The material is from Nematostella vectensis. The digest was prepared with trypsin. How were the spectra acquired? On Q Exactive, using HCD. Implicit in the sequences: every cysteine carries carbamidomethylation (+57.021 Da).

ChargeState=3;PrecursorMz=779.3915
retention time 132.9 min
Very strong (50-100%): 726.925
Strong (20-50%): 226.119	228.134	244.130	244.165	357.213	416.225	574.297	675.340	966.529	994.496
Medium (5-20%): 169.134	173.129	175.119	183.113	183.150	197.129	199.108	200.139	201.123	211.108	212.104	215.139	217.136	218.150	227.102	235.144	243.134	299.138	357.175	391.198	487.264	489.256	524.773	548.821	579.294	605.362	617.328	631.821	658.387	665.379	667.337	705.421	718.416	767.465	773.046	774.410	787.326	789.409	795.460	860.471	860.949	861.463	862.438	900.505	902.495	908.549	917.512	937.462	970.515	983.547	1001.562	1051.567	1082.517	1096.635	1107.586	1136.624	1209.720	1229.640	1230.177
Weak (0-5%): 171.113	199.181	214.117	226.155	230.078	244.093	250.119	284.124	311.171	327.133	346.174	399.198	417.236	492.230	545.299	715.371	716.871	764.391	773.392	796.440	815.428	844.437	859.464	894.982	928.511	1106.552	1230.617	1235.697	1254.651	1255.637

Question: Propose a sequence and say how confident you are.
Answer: IMDESPNPVVFLGYVTSAPGSR [secure, 99%]

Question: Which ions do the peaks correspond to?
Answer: 175.119 -> y(1), 217.136 -> a(2), 226.119 -> int(APG), 311.171 -> int(NPV), 357.175 -> int(TSAP), 399.198 -> y(4)-17, 416.225 -> y(4), 487.264 -> y(5), 574.297 -> y(6), 675.340 -> y(7), 773.392 -> precursor-18^3+, 774.410 -> y(8), 787.326 -> b(7), 937.462 -> y(9), 994.496 -> y(10), 1082.517 -> b(10), 1107.586 -> y(11), 1254.651 -> y(12)